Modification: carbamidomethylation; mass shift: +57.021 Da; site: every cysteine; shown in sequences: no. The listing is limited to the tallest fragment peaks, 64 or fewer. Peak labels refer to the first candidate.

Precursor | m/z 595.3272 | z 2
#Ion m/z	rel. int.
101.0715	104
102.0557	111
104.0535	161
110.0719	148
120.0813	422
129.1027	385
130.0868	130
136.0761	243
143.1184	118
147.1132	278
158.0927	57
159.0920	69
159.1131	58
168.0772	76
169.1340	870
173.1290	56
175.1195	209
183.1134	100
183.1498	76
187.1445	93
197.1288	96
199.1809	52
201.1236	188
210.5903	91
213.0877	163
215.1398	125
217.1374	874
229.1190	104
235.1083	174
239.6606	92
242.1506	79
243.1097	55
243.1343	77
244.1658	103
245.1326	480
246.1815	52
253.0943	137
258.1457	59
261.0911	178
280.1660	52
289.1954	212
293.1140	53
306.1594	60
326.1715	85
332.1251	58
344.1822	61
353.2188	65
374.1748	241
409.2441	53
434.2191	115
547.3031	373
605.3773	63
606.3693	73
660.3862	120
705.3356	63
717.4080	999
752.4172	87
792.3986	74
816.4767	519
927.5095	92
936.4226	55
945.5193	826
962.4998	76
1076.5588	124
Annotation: [(175.1195, "y1"), (306.1594, "y2"), (434.2191, "y3"), (547.3031, "y4"), (660.3862, "y5"), (717.4080, "y6"), (816.4767, "y7"), (945.5193, "y8"), (1076.5588, "y9"), (245.1326, "b2"), (374.1748, "b3"), (158.0927, "y1-NH3"), (927.5095, "y8-H2O"), (217.1374, "a2"), (201.1236, "EV-CO internal"), (229.1190, "EV internal"), (242.1506, "LQ internal"), (261.0911, "ME internal"), (101.0715, "immonium Q"), (102.0557, "immonium E"), (104.0535, "immonium M")]
Match: LMEVGILQMR 0.99
Elemental formula: C51H92N14O14S2
Monoisotopic mass: 1188.6359 Da
Error: +3.3 ppm
Explained intensity: 52%
Cleavages seen: 9 of 9
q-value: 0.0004
Protein: Stress-induced-phosphoprotein 1 (LOC116296946, A0A6P8I070)
Stretches of unproven order: none

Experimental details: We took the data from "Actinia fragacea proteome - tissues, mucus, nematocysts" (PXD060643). This one is from Actinia fragacea. Protein cleavage by trypsin. The instrument was Q Exactive HF, and the fragmentation method was HCD.